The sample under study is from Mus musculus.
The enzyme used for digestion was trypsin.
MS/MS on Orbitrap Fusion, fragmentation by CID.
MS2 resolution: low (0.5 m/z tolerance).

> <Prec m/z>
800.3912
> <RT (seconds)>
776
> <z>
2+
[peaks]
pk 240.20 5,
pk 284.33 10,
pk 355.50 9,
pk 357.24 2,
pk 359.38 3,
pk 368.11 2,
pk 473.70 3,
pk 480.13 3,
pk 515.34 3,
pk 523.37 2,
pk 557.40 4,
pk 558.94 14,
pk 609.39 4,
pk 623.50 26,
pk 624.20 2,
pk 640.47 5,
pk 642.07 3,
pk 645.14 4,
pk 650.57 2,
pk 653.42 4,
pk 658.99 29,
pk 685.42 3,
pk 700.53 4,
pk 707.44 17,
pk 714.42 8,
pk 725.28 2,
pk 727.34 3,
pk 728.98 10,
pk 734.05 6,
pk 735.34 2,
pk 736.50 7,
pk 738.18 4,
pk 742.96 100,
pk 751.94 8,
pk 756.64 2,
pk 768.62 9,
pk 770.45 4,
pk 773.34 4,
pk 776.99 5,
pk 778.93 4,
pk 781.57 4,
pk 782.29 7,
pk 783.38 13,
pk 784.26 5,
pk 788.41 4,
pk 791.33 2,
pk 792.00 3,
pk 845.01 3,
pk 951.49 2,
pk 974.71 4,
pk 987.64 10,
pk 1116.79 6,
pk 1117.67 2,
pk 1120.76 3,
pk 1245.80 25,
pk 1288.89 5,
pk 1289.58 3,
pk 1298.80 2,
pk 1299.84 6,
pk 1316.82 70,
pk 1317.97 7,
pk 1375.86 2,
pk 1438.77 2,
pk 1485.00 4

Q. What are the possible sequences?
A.
1. [+229.1629]-ERQASGEEEAPAP - near certain

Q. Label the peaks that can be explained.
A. y3 at 284.33, y4 at 355.50, b1 at 359.38, b2 at 515.34, b8^2+ at 558.94, b9^2+ at 623.50, b10^2+ at 658.99, b11^2+ at 707.44, b12^2+ at 742.96, y8-18 at 781.57, b7 at 987.64, b8 at 1116.79, b8 isotope at 1117.67, b9 at 1245.80, a10 at 1288.89, b10-18 at 1298.80, b10-17 at 1299.84, b10 at 1316.82, b10 isotope at 1317.97, b12 at 1485.00

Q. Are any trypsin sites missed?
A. 1 missed: after R2.

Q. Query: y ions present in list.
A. y3 and y4.

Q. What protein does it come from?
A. Mitochondrial inner membrane m-AAA protease component paraplegin (Spg7, Q3ULF4), residues 769 to 781.